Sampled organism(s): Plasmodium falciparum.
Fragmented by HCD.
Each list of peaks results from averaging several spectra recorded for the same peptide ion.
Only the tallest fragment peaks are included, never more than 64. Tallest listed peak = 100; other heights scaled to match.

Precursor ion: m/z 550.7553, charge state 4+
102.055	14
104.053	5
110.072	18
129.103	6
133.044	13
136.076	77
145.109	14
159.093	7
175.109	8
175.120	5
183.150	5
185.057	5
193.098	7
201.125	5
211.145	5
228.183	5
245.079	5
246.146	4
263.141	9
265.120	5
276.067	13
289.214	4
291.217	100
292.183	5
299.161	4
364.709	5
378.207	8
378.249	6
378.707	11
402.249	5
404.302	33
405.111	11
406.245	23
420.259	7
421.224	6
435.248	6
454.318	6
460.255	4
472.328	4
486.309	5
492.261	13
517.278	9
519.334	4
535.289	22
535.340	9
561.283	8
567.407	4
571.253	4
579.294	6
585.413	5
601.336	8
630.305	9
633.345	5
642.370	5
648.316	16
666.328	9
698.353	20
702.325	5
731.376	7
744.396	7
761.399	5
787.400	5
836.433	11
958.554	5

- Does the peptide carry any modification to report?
  Yes, it has an iTRAQ 4-plex tag on the N-terminus, carbamidomethylation on C9 and an iTRAQ 4-plex tag on K16.

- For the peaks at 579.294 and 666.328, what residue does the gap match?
  Gap of 87.034 observed, consistent with residue mass 87.032 for serine (S).

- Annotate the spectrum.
  291.217 (y1) | 136.076 (Y immonium) | 406.245 (y2) | 535.289 (y3) | 698.353 (y4) | 648.316 (b5-H2O) | 102.055 (E immonium) | 145.109 (tag ion) | 492.261 (b3) | 133.044 (C(cam) immonium) | 276.067 (internal C(cam)D) | 836.433 (b7) | 405.111 (internal C(cam)DE) | 517.278 (y3-H2O) | 666.328 (b5) | 263.141 (internal VY) | 561.283 (b4-H2O) | 579.294 (b4) | 421.224 (b2) | 761.399 (b6-H2O) | 245.079 (internal DE) | 292.183 (b1) | 201.125 (internal SL)

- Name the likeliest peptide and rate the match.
  (itraq4)-FEASSLGYC(cam)DEVYEDK(itraq4)
ID confidence: near certain, 99%